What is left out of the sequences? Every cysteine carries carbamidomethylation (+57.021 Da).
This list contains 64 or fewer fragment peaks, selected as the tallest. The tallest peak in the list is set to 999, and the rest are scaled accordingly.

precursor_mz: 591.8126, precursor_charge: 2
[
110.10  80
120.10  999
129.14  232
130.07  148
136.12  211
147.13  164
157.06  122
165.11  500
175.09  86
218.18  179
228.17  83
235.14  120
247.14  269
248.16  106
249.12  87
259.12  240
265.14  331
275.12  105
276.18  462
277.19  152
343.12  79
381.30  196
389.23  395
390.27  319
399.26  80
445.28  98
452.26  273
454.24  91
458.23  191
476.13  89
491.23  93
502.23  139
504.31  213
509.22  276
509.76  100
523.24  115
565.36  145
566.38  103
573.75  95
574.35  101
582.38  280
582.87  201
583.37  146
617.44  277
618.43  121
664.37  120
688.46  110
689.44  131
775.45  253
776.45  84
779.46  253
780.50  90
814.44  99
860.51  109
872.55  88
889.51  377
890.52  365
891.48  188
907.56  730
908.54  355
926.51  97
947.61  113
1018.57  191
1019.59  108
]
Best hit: FQQDVIAYAK [99%]
Theoretical neutral mass: 1181.6081 Da
Matched intensity: 34%
Protein match: Aminotransferase class I and II (Nmar_1557, A9A5X5)
Residues the ladder does not order: F1-Q2
Interpreted peaks: 129.14 y1-18 | 136.12 Y immonium | 147.13 y1 | 218.18 y2 | 259.12 b2-17 | 276.18 b2 | 381.30 y3 | 452.26 y4 | 454.24 y8^2+ | 491.23 a4 | 502.23 b4-17 | 565.36 y5 | 582.87 p-18^2+ | 664.37 y6 | 779.46 y7 | 780.50 y7 13C | 907.56 y8 | 908.54 y8 13C | 1018.57 b9-18 or y9-17

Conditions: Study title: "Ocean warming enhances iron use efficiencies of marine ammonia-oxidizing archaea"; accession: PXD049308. organism=Nitrosopumilus maritimus SCM1. Experimental condition: strain: SCM1; material: whole cells; medium: trace metal clean medium with 1 mM ammonia. The digestion used trypsin. Instrument = Orbitrap Fusion. Fragment m/z values are accurate only to about 0.5.